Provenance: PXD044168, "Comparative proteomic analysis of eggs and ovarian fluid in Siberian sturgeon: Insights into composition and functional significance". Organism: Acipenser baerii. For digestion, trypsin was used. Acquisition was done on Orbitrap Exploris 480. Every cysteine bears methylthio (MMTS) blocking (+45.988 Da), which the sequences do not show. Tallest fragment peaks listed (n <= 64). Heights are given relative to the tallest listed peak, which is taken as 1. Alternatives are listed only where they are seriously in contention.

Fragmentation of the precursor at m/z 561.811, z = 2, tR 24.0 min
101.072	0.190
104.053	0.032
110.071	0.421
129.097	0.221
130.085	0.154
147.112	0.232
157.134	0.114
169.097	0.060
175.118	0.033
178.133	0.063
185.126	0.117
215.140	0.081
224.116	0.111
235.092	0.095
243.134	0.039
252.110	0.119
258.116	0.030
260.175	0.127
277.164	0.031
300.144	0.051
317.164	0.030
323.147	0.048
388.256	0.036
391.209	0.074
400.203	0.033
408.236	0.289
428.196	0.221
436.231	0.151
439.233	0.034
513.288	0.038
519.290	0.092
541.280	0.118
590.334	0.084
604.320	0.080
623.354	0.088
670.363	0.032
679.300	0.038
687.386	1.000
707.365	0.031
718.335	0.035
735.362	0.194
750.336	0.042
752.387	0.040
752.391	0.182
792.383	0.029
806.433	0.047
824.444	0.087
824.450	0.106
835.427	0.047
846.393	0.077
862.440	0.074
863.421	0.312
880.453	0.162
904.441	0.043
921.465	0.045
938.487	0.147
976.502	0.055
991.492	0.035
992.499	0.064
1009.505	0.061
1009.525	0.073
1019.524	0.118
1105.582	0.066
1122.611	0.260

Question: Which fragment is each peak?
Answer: y1 147.112; y3 388.256; y5 590.334; y6 687.386; y7 824.444; y8 938.487; y9 1009.525; b2 185.126; b4 436.231; b6 604.320; b7 735.362; b8 863.421; b9 976.502; y1-NH3 130.085; y6-NH3 670.363; y8-NH3 921.465; y9-NH3 992.499; b7-NH3 718.335; b8-NH3 846.393; a2 157.134; a4 408.236; a7 707.365; a8 835.427; precursor 1122.611; internal PA 169.097; internal NH-CO 224.116; internal NH 252.110; internal ANH 323.147; internal PAMQ 428.196; internal PAMQI 541.280; imm. Q 101.072; imm. M 104.053; imm. H 110.071

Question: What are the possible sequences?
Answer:
  LANHPAMQIK (prob. 0.99)

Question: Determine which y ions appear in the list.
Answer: y1, y3, y5, y6, y7, y8 and y9.

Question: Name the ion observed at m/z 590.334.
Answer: The signal at m/z 590.334 is annotated y5: the last 5 residues (AMQIK), charge 1+.